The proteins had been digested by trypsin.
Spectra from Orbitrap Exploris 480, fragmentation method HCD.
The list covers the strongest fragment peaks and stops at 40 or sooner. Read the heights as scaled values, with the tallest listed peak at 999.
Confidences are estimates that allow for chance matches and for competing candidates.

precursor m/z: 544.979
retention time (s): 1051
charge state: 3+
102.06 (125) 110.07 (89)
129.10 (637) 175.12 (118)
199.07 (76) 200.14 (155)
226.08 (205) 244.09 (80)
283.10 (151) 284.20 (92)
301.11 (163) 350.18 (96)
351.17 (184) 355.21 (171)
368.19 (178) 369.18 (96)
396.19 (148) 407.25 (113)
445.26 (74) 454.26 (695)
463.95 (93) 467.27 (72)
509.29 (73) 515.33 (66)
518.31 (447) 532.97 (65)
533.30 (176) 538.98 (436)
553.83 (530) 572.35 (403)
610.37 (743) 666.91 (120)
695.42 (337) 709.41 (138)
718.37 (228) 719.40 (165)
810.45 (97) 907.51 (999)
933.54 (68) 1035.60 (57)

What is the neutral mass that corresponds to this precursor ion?
In daltons, 1631.915, from (m/z − 1.00728) × 3.

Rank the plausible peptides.
1) ENGLLAKPTHGNIIR: 99%

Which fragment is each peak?
102.06 a1 | 110.07 imm H | 175.12 y1 | 200.14 int AK | 226.08 b2-H2O | 244.09 b2 | 283.10 b3-H2O | 284.20 int GLL | 301.11 b3 | 355.21 y6^2 | 396.19 b4-H2O | 454.26 y8^2 | 463.95 y13^3 | 515.33 y4 | 518.31 y9^2 | 538.98 prec-H2O^3 | 553.83 y10^2 | 572.35 y5 | 610.37 y11^2 | 666.91 y12^2 | 695.42 y13^2 | 709.41 y6 | 810.45 y7 | 907.51 y8 | 1035.60 y9